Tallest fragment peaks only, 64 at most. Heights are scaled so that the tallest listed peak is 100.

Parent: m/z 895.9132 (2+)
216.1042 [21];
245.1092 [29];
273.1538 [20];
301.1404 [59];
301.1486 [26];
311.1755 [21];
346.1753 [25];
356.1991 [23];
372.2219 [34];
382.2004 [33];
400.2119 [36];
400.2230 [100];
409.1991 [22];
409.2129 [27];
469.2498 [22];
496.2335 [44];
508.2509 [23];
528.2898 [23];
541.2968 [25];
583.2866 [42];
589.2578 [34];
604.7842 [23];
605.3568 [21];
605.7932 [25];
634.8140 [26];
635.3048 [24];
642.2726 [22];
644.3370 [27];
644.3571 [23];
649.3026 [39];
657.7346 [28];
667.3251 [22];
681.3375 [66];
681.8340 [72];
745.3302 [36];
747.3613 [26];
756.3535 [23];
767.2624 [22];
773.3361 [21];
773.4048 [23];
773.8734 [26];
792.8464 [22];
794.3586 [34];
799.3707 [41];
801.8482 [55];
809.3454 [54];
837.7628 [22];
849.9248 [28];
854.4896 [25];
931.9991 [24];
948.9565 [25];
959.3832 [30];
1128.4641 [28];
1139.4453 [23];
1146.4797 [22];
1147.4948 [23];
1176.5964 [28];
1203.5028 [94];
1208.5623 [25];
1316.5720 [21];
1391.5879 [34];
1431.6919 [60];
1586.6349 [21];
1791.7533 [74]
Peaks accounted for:
400.22	b5
496.23	y5
372.22	a5
1391.59	y13
644.34	b7
409.21	y4
301.15	b4
1208.56	b12
1147.49	y11
273.15	a4
Peptide call: TAAGVPFTQDGYSSYGLG
Confidence in the match: very likely, 90%
Other possibilities: none close
PTMs: none; Elemental formula: C80H115N19O28; Calculated mass: 1789.8159 Da; Error: -2.3 ppm; Intensity explained: 17%; Cleavages seen: 6 of 17; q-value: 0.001; Protein match: TonB-dependent receptor (CCNA_03249, A0A0H3CBW4); Protein positions: 479-496; Protein's organism: Caulobacter vibrioides

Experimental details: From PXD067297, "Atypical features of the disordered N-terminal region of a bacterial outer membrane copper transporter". Species of origin: Caulobacter vibrioides NA1000. Sample conditions: strain: NA1000; medium: PYE. Peptides were generated by digestion with trypsin. The instrument used was timsTOF Pro.